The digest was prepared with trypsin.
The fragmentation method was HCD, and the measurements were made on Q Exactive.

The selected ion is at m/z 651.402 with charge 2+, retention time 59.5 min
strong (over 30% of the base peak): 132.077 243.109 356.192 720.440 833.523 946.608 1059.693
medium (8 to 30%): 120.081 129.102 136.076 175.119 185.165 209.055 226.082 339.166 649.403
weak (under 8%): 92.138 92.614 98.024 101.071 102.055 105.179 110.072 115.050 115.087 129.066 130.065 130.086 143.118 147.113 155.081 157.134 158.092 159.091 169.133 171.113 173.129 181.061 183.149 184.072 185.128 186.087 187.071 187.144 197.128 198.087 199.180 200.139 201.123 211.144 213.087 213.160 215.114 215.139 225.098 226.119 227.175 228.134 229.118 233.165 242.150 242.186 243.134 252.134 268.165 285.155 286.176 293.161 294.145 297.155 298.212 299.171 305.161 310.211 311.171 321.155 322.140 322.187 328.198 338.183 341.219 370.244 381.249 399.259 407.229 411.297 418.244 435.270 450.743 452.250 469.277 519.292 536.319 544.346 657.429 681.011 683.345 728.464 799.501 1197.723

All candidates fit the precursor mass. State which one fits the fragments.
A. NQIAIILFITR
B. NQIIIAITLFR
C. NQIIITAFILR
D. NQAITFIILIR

B - NQIIIAITLFR. Looking at matched b and y ions, we get 7 for A, 12 for B, 8 for C and 3 for D.

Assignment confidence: confident
Assignments:
* 243.11 = b2+
* 833.52 = y7+
* 356.19 = b3+
* 946.61 = y8+
* 1059.69 = y9+
* 720.44 = y6+
* 226.08 = b2-NH3+
* 120.08 = imm. F
* 175.12 = y1+
* 339.17 = b3-NH3+
* 649.40 = y5+
* 536.32 = y4+
* 199.18 = int. II-CO
* 469.28 = b4+
* 197.13 = int. IT-H2O
* 305.16 = y2-NH3+
* 215.11 = a2+
* 185.13 = int. IA
* 157.13 = int. IA-CO
* 227.18 = int. II
* 101.07 = imm. Q
* 215.14 = int. IT
* 338.18 = b3-H2O+
* 435.27 = y3+
* 298.21 = int. IIA
* 242.15 = int. QI
* 158.09 = y1-NH3+
* 268.17 = int. AIT-H2O
* 225.10 = b2-H2O+
* 452.25 = b4-NH3+
* 418.24 = y3-NH3+
* 322.19 = y2+
* 519.29 = y4-NH3+
* 328.20 = a3+
* 286.18 = int. AIT
* 399.26 = int. IAIT
* 187.14 = int. IT-CO
* 411.30 = int. IIIA